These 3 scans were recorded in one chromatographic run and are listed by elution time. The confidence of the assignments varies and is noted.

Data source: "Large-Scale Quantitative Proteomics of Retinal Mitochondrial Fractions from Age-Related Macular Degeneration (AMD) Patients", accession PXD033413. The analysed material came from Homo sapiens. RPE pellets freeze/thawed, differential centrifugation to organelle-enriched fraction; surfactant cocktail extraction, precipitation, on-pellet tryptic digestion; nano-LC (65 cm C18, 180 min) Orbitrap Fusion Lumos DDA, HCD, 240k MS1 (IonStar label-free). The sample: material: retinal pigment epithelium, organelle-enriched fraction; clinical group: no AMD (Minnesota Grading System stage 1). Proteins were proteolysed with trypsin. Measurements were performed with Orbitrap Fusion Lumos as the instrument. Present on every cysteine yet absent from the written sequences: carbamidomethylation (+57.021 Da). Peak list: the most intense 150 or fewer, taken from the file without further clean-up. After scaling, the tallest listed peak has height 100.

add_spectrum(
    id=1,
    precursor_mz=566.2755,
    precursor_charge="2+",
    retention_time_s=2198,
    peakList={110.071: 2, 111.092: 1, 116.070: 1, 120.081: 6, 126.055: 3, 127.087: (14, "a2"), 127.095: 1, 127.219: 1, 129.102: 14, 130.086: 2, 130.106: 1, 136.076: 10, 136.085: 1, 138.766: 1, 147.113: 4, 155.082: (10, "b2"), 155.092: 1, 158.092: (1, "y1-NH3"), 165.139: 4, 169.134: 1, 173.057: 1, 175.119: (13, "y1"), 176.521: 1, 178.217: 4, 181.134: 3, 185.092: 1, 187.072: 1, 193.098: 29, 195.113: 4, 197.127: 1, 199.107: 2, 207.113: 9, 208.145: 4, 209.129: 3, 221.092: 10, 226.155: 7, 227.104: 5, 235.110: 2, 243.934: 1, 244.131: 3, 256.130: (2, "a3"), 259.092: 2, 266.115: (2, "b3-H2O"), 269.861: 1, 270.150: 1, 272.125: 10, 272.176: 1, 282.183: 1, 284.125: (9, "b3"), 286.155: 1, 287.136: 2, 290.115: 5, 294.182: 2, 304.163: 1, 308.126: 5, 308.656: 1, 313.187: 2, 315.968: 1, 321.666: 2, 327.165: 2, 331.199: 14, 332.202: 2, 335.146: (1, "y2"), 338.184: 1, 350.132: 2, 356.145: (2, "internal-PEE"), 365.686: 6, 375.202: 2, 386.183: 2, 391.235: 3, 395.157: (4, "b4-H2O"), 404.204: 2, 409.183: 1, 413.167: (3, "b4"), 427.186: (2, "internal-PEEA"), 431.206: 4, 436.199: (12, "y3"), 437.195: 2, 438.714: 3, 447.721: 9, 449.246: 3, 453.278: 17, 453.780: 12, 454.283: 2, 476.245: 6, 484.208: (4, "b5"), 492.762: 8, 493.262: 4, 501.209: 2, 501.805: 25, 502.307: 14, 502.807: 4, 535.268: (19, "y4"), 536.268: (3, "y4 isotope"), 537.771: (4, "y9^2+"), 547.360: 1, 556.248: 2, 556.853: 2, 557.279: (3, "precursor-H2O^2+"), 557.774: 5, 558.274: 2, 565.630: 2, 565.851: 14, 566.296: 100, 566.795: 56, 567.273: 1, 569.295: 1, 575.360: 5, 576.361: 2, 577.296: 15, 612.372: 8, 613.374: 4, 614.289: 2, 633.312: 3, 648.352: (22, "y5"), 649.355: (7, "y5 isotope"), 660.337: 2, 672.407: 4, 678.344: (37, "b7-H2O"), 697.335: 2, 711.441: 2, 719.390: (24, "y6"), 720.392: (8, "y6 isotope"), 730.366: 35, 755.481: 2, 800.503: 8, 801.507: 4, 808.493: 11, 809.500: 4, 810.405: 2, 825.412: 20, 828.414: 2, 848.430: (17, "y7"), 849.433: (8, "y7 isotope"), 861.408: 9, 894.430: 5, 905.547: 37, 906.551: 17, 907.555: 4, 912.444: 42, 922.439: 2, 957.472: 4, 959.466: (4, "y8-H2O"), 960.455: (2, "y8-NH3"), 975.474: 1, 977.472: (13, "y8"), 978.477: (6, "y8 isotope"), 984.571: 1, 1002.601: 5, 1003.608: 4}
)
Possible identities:
  GPEEALVTCR (secure)
Likely interfering peptide: KPPPVPALPSK [z=2] - 147.113 (y1); 226.155 (b2); 331.199 (y3); 612.372 (y6); 711.441 (y7); 800.503 (b8); 808.493 (y8); 905.547 (y9); 1002.601 (y10)

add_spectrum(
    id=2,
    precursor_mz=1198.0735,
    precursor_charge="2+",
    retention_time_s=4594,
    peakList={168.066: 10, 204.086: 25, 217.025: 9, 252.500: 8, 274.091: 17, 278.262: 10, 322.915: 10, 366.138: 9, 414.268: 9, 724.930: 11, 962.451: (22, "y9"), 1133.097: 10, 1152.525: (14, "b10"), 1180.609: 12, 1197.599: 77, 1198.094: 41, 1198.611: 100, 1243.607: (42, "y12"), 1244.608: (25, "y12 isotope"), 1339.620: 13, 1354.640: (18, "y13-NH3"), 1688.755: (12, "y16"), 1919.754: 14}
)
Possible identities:
  [Gln->pyro-Glu]-QQKPLEGEMQPAINAEDADLSK (uncertain)

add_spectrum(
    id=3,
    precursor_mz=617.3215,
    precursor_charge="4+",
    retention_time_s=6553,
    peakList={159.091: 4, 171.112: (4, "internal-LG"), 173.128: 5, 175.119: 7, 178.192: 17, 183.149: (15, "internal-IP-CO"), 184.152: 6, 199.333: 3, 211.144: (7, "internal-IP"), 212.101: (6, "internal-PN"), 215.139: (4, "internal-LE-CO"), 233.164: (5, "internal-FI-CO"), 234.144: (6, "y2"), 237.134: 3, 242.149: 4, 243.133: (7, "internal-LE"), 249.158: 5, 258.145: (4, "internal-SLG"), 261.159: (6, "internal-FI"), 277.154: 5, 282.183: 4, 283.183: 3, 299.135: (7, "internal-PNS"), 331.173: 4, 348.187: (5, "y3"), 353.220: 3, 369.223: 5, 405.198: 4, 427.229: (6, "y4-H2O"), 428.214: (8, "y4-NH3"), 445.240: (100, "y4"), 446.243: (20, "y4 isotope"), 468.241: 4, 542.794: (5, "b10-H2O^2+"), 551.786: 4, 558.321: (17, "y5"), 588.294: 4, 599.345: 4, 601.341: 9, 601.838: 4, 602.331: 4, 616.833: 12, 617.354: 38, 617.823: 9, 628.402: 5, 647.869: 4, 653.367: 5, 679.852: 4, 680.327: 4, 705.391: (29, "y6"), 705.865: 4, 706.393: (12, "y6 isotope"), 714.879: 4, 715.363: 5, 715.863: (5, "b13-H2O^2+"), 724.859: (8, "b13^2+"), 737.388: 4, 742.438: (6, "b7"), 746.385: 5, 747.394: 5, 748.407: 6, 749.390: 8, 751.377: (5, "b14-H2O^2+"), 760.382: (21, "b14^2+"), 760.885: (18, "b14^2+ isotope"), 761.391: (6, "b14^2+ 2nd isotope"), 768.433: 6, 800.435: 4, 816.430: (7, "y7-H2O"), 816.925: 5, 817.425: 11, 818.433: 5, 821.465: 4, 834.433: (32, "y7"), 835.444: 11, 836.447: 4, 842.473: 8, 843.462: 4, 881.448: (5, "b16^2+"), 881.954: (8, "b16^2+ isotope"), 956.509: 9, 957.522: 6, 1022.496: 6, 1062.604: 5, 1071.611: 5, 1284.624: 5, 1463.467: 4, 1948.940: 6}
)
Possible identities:
  KKLDSLGLCSVSCALEFIPNSK (probable)